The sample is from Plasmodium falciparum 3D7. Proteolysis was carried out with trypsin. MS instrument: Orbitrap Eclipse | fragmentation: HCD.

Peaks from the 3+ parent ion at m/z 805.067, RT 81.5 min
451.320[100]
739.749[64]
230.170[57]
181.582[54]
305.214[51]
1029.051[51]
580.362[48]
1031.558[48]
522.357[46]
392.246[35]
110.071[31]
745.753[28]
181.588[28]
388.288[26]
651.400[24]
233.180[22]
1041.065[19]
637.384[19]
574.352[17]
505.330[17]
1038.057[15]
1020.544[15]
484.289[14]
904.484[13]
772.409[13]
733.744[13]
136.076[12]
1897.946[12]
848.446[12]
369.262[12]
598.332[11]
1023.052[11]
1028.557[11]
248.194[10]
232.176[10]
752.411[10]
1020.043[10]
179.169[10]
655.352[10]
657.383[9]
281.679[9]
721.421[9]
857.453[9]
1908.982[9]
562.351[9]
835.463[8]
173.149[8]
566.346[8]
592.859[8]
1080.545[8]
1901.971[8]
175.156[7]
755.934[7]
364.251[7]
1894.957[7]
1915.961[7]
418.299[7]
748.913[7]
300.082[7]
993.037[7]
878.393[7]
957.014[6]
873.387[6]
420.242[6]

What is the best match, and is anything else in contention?
[TMTpro]-SIS[Phospho]FNS[Phospho]EK[TMTpro]DDAK[TMTpro]
Reliability: near certain, 99%

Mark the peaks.
451.320 y1, 522.357 y2, 637.384 y3, 752.411 y4, 592.859 y5(2+), 657.383 y6(2+), 392.246 b1, 505.330 b2, 748.913 y8-98(2+), 574.352 b3-98, 721.421 b4-98, 835.463 b5-98, 364.251 a1, 772.409 precursor-98(3+), 305.214 tag ion

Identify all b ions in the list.
b1 and b2.

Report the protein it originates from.
Serine/arginine-rich splicing factor 12 (PF3D7_0503300, Q8I468), residues 253 to 264.